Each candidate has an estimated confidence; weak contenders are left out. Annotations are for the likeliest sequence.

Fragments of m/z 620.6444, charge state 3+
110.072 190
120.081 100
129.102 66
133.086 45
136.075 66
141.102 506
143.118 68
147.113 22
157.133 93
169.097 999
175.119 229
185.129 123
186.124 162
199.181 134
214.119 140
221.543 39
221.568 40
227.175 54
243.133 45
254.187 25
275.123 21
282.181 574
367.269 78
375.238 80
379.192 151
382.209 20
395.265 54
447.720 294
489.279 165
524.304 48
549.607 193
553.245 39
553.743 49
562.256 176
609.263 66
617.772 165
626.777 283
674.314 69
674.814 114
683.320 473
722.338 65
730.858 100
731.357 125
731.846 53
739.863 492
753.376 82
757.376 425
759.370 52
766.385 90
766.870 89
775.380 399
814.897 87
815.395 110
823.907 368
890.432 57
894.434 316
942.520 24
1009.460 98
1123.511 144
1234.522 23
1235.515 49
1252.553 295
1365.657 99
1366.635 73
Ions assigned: 175.12 = y(1), 375.24 = y(3), 489.28 = y(4), 757.38 = y(6), 379.19 = y(6)^2+, 894.43 = y(7), 447.72 = y(7)^2+, 1009.46 = y(8), 1123.51 = y(9), 562.26 = y(9)^2+, 1252.55 = y(10), 626.78 = y(10)^2+, 683.32 = y(11)^2+, 739.86 = y(12)^2+, 775.38 = y(13)^2+, 823.91 = y(14)^2+, 549.61 = y(14)^3+, 214.12 = b(2), 382.21 = b(4), 553.25 = y(9)-H2O^2+, 553.74 = y(9)-NH3^2+, 1235.52 = y(10)-NH3, 617.77 = y(10)-H2O^2+, 674.31 = y(11)-H2O^2+, 730.86 = y(12)-H2O^2+, 766.87 = y(13)-NH3^2+, 814.90 = y(14)-H2O^2+, 815.40 = y(14)-NH3^2+, 186.12 = a(2), 141.10 = int(PA-CO), 157.13 = int(AL-CO), 169.10 = int(PA), 185.13 = int(AL), 199.18 = int(LI-CO), 227.18 = int(LI), 243.13 = int(IE), 275.12 = int(HH), 282.18 = int(IPA), 395.27 = int(IPAL), 524.30 = int(PALIE), 110.07 = immonium H, 731.36 = y(12)-H2O^2+ isotope
Proposed sequence: [Carbamyl]-GIPALIENDHHMNSIR (prob. 99%)
Modifications: carbamylation on the N-terminus
Bonds covered: 12 of 15
Residues the ladder does not order: G1-I2, H11-M12, S14-I15

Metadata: The material is from Homo sapiens. Sample details: material: liver tissue; method: LC-MS/MS, Q Exactive HF. The digest was prepared with trypsin. Fragmentation was carried out by HCD.